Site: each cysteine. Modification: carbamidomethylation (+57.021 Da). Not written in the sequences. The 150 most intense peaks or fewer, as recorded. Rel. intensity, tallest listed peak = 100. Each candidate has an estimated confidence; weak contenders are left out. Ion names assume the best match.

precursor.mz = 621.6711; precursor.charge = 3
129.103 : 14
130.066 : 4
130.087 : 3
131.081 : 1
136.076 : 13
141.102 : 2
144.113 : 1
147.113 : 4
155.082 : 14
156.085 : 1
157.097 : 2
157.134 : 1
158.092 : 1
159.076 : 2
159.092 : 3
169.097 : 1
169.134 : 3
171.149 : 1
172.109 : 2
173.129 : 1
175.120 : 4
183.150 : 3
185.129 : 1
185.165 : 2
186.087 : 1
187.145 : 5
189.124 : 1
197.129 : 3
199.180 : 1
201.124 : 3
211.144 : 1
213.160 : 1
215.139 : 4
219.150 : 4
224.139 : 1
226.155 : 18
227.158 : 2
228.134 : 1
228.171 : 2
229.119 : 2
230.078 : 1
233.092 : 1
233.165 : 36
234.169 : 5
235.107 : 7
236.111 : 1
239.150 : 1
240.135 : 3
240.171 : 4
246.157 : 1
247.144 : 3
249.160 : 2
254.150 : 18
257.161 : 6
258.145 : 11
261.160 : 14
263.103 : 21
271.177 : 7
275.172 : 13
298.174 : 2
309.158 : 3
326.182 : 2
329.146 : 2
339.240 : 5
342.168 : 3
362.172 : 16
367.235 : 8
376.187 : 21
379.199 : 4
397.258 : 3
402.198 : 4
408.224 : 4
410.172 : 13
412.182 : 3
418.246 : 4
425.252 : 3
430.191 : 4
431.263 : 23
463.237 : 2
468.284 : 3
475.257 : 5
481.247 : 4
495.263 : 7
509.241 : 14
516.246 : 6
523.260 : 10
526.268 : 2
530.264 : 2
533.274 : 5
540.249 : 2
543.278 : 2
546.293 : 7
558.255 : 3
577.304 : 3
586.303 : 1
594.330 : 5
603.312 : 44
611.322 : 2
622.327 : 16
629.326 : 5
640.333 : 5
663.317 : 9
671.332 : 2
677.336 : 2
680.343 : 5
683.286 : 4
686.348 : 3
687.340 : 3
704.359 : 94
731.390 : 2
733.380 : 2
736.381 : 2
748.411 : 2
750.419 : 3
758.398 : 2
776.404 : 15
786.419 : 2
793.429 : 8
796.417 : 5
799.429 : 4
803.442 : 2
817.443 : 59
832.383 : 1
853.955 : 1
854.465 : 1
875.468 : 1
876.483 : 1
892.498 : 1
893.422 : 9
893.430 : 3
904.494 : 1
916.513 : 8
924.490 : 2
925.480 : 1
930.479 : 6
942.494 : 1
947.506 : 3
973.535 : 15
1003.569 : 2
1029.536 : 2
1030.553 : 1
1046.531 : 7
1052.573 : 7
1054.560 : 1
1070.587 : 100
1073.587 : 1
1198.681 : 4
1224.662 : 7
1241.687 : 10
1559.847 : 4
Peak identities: 129.10 = y1-H2O+, 130.09 = y1-NH3+, 131.08 = int. TG-CO, 147.11 = y1+, 155.08 = int. PG, 156.09 = int. PG 13C, 157.10 = int. GV, 159.08 = int. TG, 185.17 = int. VI-CO, 187.15 = int. IT-CO, 197.13 = int. IT-H2O, 213.16 = int. VI, 215.14 = int. IT, 219.15 = int. FV-CO, 228.13 = int. VQ, 230.08 = int. GDG, 233.17 = a2+, 234.17 = a2+ 13C, 235.11 = int. FD-CO, 236.11 = int. FD-CO 13C, 247.14 = int. FV, 254.15 = int. PGV, 257.16 = y2-H2O+, 258.15 = y2-NH3+, 261.16 = b2+, 263.10 = int. FD, 271.18 = int. VK(+43.01), 275.17 = y2+, 326.18 = int. K(+43.01)PG, 329.15 = int. GDGV, 362.17 = int. DFV, 367.24 = int. PGVI, 376.19 = b3+, 410.17 = int. FDF, 418.25 = int. FVK(+43.01), 425.25 = int. VK(+43.01)PG, 431.26 = y4+, 468.28 = int. PGVIT, 495.26 = a4+, 509.24 = int. FDFV, 523.26 = b4+, 533.27 = int. DFVK(+43.01), 546.29 = y5+, 603.31 = y6+, 686.35 = y7-H2O+, 704.36 = y7+, 736.38 = b14-H2O++, 776.40 = b6-NH3+, 786.42 = b15-NH3++, 793.43 = b6+, 799.43 = y8-H2O+, 817.44 = y8+, 875.47 = y16++, 916.51 = y9+, 930.48 = b8-NH3+, 947.51 = b8+, 973.54 = y10+, 1029.54 = b9-NH3+, 1030.55 = b9-NH3+ 13C, 1052.57 = y11-H2O+, 1070.59 = y11+, 1224.66 = y12-NH3+, 1241.69 = y12+
Likeliest peptide: IFDFVK(+43.01)PGVITGDGVQK (probable, 90%)
Formula: C86H135N21O25 | Calculated mass: 1861.9938 Da | Bond coverage: 15 of 16 | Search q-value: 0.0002 | From protein: Fructose-bisphosphate aldolase (fbaA, A0A7H8UE47) | Protein positions: 4-20 | Taxon: Enterobacter cloacae | Precursor neutral mass: 1861.991 Da | Residues whose order the peaks leave open: G14-V15

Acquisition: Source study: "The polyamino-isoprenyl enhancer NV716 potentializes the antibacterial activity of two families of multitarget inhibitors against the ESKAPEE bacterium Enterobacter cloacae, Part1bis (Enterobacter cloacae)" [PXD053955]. Material from Enterobacter cloacae was analysed. For digestion, trypsin was used. Instrument = Q Exactive Plus. The peak lists were processed by MaxQuant, which moves fragments of known charge to their 1+ m/z.